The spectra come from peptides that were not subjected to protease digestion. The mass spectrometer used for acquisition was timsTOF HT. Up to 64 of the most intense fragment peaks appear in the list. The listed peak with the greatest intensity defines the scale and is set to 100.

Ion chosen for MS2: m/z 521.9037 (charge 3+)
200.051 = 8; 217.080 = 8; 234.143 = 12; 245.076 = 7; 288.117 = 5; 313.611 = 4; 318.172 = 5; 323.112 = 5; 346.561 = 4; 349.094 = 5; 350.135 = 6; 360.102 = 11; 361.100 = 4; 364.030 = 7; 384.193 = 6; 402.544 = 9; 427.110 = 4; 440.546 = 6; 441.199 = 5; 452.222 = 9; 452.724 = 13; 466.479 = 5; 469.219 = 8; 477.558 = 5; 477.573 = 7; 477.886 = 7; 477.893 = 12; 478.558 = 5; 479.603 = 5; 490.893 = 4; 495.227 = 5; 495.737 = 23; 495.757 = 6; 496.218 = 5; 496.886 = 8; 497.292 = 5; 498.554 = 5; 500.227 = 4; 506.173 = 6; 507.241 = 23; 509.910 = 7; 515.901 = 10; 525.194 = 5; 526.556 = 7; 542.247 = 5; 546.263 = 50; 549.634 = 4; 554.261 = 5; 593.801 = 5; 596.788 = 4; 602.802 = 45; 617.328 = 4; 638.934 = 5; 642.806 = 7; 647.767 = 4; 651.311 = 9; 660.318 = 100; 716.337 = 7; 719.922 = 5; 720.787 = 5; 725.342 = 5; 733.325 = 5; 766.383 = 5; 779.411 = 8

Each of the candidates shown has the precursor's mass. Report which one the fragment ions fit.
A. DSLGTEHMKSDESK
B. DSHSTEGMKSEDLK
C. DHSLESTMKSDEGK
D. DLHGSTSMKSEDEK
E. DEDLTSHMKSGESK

E
Compare the matched b and y ions: 2 for A, 0 for B, 0 for C, 0 for D and 11 for E.

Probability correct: 99%
Assigned peaks:
  217.080 a2+
  234.143 y2+
  245.076 b2+
  318.172 y6++
  360.102 b3+
  440.546 y12+++
  452.222 y8++
  495.737 y9++
  507.241 y5+
  515.901 prec-H2O+++
  546.263 y10++
  593.801 y11-H2O++
  602.802 y11++
  617.328 y6-H2O+
  651.311 y12-H2O++
  660.318 y12++
  766.383 y7+